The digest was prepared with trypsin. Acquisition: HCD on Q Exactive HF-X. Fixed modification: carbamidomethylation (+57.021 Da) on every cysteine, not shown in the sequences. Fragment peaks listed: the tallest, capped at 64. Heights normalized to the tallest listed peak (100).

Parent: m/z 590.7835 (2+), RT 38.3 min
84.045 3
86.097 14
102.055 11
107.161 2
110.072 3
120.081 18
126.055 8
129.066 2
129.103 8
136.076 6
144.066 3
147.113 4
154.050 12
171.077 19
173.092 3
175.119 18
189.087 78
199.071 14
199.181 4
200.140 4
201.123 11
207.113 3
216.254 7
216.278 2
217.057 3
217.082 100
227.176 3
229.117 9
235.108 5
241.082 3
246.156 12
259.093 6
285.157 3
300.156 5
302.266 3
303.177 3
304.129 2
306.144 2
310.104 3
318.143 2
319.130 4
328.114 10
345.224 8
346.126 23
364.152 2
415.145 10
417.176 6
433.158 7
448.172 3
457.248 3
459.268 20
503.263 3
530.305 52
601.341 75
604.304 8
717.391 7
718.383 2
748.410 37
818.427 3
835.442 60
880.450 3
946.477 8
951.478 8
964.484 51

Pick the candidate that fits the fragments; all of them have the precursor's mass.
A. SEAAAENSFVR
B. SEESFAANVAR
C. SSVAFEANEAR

B, i.e. SEESFAANVAR.

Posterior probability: 0.99
Fragment assignments: 84.05 -> imm E-H2O | 102.06 -> imm E | 120.08 -> imm F | 175.12 -> y1 | 189.09 -> a2 | 199.07 -> b2-H2O | 207.11 -> internal SF-CO | 217.08 -> b2 | 235.11 -> internal SF | 241.08 -> internal EE-H2O | 246.16 -> y2 | 259.09 -> internal EE | 285.16 -> internal ANV | 306.14 -> internal SFA | 328.11 -> b3-H2O | 345.22 -> y3 | 346.13 -> b3 | 364.15 -> internal ESF | 415.15 -> b4-H2O | 433.16 -> b4 | 459.27 -> y4 | 530.31 -> y5 | 601.34 -> y6 | 748.41 -> y7 | 835.44 -> y8 | 946.48 -> y9-H2O | 964.48 -> y9